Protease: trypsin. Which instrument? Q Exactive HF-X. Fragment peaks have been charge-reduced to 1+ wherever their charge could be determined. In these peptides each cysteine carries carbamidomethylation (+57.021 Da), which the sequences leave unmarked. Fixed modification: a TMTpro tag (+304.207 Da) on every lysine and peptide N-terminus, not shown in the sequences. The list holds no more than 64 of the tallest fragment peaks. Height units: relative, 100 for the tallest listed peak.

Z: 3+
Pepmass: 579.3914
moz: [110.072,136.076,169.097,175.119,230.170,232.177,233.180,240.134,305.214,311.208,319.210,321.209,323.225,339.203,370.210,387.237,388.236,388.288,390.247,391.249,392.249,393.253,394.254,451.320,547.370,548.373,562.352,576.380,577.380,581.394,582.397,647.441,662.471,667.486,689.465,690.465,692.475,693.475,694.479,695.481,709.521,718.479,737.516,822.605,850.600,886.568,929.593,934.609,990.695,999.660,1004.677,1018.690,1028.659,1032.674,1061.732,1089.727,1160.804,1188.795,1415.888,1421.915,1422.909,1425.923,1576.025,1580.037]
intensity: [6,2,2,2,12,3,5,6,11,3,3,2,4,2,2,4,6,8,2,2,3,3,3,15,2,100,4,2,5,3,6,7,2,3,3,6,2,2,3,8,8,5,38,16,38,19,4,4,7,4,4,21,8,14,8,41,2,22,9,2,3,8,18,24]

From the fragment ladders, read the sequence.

The precursor's neutral mass is 1735.152 Da, given m/z 579.3914 and charge 3+.

The y series is read from the C-terminus and starts from water plus a proton (19.018):
y1 451.320: +432.302 = K(+304.21)
y2 548.373: +97.053 = P
y3 647.441: +99.068 = V
y4 718.479: +71.038 = A
y6 886.568: +168.089 = a gap consistent with A + P
y7 999.660: +113.092 = L/I
Subtracting the last y ion from MH+: 736.50 = K(+304.21) with the terminal +304.21

b series read N-terminus first; origin at a proton (1.007):
b1 737.516: +736.509 = K(+304.21) with the terminal +304.21
b2 850.600: +113.084 = L/I
b4 1018.690: +168.090 = a gap consistent with A + P
b5 1089.727: +71.037 = A
b6 1188.795: +99.068 = V
Remainder from the last b ion to MH+ minus water: 529.35 = a gap consistent with K(+304.21) + P

So far the sequence reads KL[168.090]AVPK, with masses in place of the unread parts. L = Leu or Ile.

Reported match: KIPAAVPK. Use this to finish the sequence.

PA accounts for the 168.090 gap (calc. 168.090).
Total: 1735.154 Da calculated, 1735.152 Da from the precursor.

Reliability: high, 99%
Fragment matches:
169.097	int. PA
240.134	int. PAA
305.214	intact tag
339.203	int. PAAV
451.320	y1
548.373	y2
647.441	y3
709.521	a1
718.479	y4
737.516	b1
822.605	a2
850.600	b2
886.568	y6
990.695	a4
999.660	y7
1018.690	b4
1061.732	a5
1089.727	b5
1160.804	a6
1188.795	b6